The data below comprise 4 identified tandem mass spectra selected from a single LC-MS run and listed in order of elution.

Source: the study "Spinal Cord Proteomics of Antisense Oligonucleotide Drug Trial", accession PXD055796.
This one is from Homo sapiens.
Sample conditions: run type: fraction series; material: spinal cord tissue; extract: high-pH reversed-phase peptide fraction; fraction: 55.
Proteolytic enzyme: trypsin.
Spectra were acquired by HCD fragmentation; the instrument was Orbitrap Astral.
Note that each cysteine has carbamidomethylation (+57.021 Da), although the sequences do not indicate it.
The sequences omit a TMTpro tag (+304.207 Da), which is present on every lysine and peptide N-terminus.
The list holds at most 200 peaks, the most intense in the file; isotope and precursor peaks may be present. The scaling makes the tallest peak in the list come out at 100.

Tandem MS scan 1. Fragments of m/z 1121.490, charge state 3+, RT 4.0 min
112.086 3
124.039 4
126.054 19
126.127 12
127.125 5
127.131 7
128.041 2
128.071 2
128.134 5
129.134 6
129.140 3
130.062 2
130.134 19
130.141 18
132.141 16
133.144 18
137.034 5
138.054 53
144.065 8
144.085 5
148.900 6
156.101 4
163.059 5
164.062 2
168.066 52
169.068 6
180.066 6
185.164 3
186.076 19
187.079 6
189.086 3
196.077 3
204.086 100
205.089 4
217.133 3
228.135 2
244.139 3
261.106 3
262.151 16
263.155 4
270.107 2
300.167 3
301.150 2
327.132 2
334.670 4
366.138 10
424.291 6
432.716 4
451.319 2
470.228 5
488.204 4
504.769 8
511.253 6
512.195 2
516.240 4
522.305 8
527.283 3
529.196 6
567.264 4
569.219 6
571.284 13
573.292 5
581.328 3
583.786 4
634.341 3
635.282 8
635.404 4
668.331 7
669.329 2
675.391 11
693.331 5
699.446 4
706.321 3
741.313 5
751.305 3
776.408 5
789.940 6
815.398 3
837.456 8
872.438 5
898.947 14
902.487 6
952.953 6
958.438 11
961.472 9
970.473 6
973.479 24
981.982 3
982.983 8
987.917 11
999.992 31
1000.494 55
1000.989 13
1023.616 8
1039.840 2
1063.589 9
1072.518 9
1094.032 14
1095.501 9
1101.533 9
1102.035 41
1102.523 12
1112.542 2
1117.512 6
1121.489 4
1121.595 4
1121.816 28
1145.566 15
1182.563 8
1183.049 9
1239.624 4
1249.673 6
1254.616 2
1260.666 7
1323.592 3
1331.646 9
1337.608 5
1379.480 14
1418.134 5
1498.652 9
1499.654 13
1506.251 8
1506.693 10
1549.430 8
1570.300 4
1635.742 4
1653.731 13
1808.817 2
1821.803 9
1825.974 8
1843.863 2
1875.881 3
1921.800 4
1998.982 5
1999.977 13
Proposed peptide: FEN(+1565.56)QTGFPPPDSR via the M+1 peak [very likely]
Molecular formula: C134[13C]7H218N22[15N]2O69 | Theoretical neutral mass: 3360.4463 Da
Ion assignments: 262.15 -> y2+; 571.28 -> y5+; 668.33 -> y6+; 334.67 -> y6++; 815.40 -> y7+; 872.44 -> y8+; 973.48 -> y9+; 1101.53 -> y10+; 581.33 -> b2+; 244.14 -> y2-H2O+; 424.29 -> a1+; 138.05 -> oxonium HexNAc fragment; 144.07 -> oxonium HexNAc fragment; 168.07 -> oxonium HexNAc-2H2O; 186.08 -> oxonium HexNAc-H2O; 204.09 -> oxonium HexNAc; 366.14 -> oxonium HexHexNAc; 999.99 -> Y1++; 1182.56 -> Y3++; 1998.98 -> Y1+; 112.09 -> immonium R-NH3; 126.13 -> reporter; 127.13 -> reporter; 127.13 -> reporter; 128.13 -> reporter; 129.13 -> reporter; 129.14 -> reporter; 130.13 -> reporter; 130.14 -> reporter; 132.14 -> reporter; 133.14 -> reporter; 169.07 -> oxonium HexNAc-2H2O 13C; 187.08 -> oxonium HexNAc-H2O 13C; 205.09 -> oxonium HexNAc 13C; 263.16 -> y2+ 13C; 669.33 -> y6+ 13C; 1000.49 -> Y1++ 13C; 1000.99 -> Y1++ 13C2; 1999.98 -> Y1+ 13C

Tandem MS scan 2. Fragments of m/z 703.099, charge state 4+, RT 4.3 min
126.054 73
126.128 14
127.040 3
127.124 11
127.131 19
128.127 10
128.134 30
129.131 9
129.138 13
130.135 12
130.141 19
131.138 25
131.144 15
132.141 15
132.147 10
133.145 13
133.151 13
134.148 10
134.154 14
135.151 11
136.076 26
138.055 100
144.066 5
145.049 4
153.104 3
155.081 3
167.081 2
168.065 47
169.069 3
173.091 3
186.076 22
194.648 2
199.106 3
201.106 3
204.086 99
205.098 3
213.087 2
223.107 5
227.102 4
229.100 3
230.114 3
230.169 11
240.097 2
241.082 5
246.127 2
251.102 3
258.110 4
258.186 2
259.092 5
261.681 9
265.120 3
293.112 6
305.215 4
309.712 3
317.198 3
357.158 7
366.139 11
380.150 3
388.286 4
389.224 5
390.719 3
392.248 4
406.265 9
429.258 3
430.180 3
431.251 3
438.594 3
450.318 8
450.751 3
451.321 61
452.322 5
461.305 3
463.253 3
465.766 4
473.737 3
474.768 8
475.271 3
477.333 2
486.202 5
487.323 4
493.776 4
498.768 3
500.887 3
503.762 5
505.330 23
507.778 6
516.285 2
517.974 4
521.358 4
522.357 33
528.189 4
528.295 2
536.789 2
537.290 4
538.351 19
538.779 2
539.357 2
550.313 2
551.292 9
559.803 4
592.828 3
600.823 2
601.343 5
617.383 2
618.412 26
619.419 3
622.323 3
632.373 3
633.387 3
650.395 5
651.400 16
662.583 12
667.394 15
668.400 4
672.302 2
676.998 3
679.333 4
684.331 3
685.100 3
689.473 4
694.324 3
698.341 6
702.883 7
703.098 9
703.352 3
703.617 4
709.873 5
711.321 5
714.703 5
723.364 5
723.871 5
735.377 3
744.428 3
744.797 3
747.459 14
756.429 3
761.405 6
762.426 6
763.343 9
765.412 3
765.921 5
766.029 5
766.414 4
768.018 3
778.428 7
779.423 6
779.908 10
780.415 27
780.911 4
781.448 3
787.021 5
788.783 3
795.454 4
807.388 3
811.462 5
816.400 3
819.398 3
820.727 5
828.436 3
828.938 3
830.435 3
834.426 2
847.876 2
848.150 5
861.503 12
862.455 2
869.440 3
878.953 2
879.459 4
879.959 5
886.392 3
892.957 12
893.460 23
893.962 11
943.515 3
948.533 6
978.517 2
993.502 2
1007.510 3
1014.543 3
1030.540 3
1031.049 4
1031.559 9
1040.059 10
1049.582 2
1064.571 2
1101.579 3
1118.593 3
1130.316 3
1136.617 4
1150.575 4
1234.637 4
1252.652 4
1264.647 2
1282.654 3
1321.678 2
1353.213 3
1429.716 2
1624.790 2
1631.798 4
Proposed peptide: TVLEN(+730.26)STSYEEAK [very likely]
Molecular formula: C106[13C]14H195N19[15N]4O52 | Theoretical neutral mass: 2808.3673 Da
Ion assignments: 451.32 -> y1+; 522.36 -> y2+; 261.68 -> y2++; 651.40 -> y3+; 943.52 -> y5+; 406.27 -> b1+; 505.33 -> b2+; 618.41 -> b3+; 747.46 -> b4+; 861.50 -> b5+; 948.53 -> b6+; 1136.62 -> b8+; 633.39 -> y3-H2O+; 762.43 -> y4-H2O+; 487.32 -> b2-H2O+; 1031.56 -> b7-H2O+; 1118.59 -> b8-H2O+; 138.06 -> oxonium HexNAc fragment; 144.07 -> oxonium HexNAc fragment; 168.07 -> oxonium HexNAc-2H2O; 186.08 -> oxonium HexNAc-H2O; 204.09 -> oxonium HexNAc; 366.14 -> oxonium HexHexNAc; 528.19 -> oxonium Hex2HexNAc; 662.58 -> Y3++++; 761.41 -> Y1+++; 1040.06 -> Y0++; 703.10 -> parent++++; 223.11 -> internal SY-CO; 241.08 -> internal EE-H2O; 251.10 -> internal SY; 259.09 -> internal EE; 265.12 -> internal YE-CO; 293.11 -> internal YE; 136.08 -> immonium Y; 305.22 -> whole tag; 126.13 -> reporter; 127.12 -> reporter; 127.13 -> reporter; 128.13 -> reporter; 128.13 -> reporter; 129.13 -> reporter; 129.14 -> reporter; 130.14 -> reporter; 130.14 -> reporter; 131.14 -> reporter; 131.14 -> reporter; 132.14 -> reporter; 132.15 -> reporter; 133.15 -> reporter; 133.15 -> reporter; 134.15 -> reporter; 134.15 -> reporter; 135.15 -> reporter; 169.07 -> oxonium HexNAc-2H2O 13C; 452.32 -> y1+ 13C; 619.42 -> b3+ 13C; 703.35 -> parent++++ 13C

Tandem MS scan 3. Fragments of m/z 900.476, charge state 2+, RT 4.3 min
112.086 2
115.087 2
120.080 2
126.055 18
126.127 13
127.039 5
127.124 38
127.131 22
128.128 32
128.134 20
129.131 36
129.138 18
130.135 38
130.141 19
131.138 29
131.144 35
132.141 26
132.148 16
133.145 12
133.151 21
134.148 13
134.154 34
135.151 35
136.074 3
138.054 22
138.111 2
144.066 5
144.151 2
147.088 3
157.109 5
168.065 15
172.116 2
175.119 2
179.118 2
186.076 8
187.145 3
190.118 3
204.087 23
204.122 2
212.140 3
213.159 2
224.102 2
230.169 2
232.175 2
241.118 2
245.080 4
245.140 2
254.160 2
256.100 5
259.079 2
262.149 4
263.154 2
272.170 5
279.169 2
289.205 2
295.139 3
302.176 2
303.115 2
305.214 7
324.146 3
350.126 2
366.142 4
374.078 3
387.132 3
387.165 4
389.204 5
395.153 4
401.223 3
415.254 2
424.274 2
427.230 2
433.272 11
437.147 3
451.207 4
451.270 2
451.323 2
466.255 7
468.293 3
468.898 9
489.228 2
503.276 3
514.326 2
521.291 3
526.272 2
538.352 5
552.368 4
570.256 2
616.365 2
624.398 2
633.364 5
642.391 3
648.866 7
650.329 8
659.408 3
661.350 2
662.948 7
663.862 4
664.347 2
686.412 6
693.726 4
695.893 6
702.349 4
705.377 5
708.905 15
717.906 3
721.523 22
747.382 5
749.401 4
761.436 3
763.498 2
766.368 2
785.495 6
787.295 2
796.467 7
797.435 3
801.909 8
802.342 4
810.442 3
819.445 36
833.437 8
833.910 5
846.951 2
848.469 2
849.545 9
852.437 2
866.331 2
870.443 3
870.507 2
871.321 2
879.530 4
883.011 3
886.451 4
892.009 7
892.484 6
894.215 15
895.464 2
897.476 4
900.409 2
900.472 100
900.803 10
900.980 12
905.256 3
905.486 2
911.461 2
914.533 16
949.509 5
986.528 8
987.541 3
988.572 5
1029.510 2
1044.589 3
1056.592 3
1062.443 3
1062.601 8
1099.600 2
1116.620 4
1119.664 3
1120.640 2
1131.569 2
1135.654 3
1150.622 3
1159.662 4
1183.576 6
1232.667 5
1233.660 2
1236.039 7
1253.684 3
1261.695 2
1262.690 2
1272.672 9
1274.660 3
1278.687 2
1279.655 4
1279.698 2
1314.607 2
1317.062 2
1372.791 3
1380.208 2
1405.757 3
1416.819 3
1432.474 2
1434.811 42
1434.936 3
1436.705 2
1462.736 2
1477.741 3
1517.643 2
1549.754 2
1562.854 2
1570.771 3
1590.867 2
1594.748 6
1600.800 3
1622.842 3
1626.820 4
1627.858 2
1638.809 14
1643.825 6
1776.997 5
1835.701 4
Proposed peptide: TDEVVTLTPR with O-linked sugar of composition HexNAc1Hex1 (+365.132 Da) (unlocalised) [very likely]
Ion assignments: 272.17 -> y2+; 686.41 -> y6+; 785.50 -> y7+; 914.53 -> y8+; 521.29 -> b2+; 650.33 -> b3+; 749.40 -> b4+; 949.51 -> b6+; 1062.60 -> b7+; 157.11 -> y1-H2O+; 254.16 -> y2-H2O+; 468.29 -> y4-H2O+; 503.28 -> b2-H2O+; 1044.59 -> b7-H2O+; 138.05 -> oxonium HexNAc fragment; 144.07 -> oxonium HexNAc fragment; 168.07 -> oxonium HexNAc-2H2O; 186.08 -> oxonium HexNAc-H2O; 204.09 -> oxonium HexNAc; 366.14 -> oxonium HexHexNAc; 717.91 -> Y0++; 819.45 -> Y1++; 1434.81 -> Y0+; 900.47 -> parent++; 415.25 -> internal VTLT; 112.09 -> immonium R-NH3; 305.21 -> whole tag; 126.13 -> reporter; 127.12 -> reporter; 127.13 -> reporter; 128.13 -> reporter; 128.13 -> reporter; 129.13 -> reporter; 129.14 -> reporter; 130.14 -> reporter; 130.14 -> reporter; 131.14 -> reporter; 131.14 -> reporter; 132.14 -> reporter; 132.15 -> reporter; 133.15 -> reporter; 133.15 -> reporter; 134.15 -> reporter; 134.15 -> reporter; 135.15 -> reporter; 900.98 -> parent++ 13C

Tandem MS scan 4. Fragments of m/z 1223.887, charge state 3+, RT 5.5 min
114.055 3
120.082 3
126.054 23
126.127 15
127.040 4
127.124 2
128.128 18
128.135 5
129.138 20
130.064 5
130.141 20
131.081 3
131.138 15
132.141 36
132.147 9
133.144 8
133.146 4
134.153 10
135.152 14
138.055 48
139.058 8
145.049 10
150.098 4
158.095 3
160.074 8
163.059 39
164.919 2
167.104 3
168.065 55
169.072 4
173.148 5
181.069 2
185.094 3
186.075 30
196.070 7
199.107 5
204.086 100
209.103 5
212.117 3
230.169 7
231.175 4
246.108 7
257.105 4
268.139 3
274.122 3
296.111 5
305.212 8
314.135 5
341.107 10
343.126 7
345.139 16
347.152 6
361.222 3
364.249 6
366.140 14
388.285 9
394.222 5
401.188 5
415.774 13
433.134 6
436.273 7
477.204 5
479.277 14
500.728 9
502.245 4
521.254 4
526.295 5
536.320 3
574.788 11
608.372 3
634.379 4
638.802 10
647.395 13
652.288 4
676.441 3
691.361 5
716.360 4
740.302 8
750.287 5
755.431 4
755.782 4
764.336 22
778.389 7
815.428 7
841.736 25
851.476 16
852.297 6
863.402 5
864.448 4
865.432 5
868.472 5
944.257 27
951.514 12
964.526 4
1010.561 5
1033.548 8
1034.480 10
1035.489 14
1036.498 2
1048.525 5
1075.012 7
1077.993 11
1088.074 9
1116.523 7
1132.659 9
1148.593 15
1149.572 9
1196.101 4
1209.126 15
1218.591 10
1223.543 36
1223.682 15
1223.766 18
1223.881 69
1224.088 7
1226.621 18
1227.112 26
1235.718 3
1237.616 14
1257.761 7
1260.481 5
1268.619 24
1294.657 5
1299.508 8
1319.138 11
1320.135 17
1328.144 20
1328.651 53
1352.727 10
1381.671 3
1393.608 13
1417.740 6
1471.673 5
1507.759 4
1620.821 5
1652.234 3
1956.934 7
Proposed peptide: SSPDTQDLYCLN(+1216.42)ESSK via the M+1 peak [very likely]
Molecular formula: C137[13C]14H244N24[15N]4O73S | Theoretical neutral mass: 3667.6313 Da
Ion assignments: 868.47 -> y5+; 1417.74 -> y9+; 479.28 -> b2+; 691.36 -> b4+; 1035.49 -> b7+; 1148.59 -> b8+; 1471.67 -> b10+; 964.53 -> y6-NH3+; 1956.93 -> y14-NH3+; 364.25 -> a1+; 138.06 -> oxonium HexNAc fragment; 168.07 -> oxonium HexNAc-2H2O; 186.08 -> oxonium HexNAc-H2O; 204.09 -> oxonium HexNAc; 366.14 -> oxonium HexHexNAc; 1226.62 -> Y0++; 1328.14 -> Y1++; 314.14 -> internal PDT; 345.14 -> internal DTQ; 126.13 -> reporter; 127.12 -> reporter; 128.13 -> reporter; 128.14 -> reporter; 129.14 -> reporter; 130.14 -> reporter; 131.14 -> reporter; 132.14 -> reporter; 132.15 -> reporter; 133.14 -> reporter; 133.15 -> reporter; 134.15 -> reporter; 135.15 -> reporter; 139.06 -> oxonium HexNAc fragment 13C; 1036.50 -> b7+ 13C; 1227.11 -> Y0++ 13C; 1328.65 -> Y1++ 13C